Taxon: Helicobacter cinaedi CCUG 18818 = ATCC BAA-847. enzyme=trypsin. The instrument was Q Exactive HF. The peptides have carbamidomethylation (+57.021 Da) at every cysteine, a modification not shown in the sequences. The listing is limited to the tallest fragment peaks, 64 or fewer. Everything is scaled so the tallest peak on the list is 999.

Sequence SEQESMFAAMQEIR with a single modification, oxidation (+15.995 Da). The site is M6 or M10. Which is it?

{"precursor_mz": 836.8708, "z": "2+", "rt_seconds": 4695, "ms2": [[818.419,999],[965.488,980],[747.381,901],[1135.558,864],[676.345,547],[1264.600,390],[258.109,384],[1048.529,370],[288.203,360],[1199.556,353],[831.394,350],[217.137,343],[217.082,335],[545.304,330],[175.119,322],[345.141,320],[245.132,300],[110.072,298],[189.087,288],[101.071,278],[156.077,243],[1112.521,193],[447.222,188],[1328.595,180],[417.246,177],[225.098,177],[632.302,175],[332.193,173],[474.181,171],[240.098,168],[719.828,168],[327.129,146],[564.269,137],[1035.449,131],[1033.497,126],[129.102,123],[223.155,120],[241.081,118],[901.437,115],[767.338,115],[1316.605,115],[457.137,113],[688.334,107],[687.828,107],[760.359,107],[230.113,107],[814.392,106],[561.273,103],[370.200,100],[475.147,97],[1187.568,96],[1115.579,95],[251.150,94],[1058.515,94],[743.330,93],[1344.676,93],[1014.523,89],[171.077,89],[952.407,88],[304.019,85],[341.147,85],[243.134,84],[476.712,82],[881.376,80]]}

With the modification at M6, the peptide reads SEQESM[+15.9949]FAAMQEIR. Judged by y6 at 747.381, y7 at 818.419 and y8 at 965.488, the fit is to M6 and not to M10.

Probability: 0.99
Ions assigned: immonium Q at 101.071, y1 at 175.119, a2 at 189.087, b2 at 217.082, int(EQ-CO) at 230.113, int(EQ-H2O) at 240.098, int(EI) at 243.134, int(EQ) at 258.109, y2 at 288.203, b3-H2O at 327.129, b3 at 345.141, y3 at 417.246, b4 at 474.181, y4 at 545.304, y5 at 676.345, y12-H2O 2+ at 719.828, y6 at 747.381, y7 at 818.419, y8 at 965.488, y9-CH4SO at 1048.529, y9 at 1112.521, y10-CH4SO at 1135.558, y10 at 1199.556, y11-CH4SO at 1264.600, y11 at 1328.595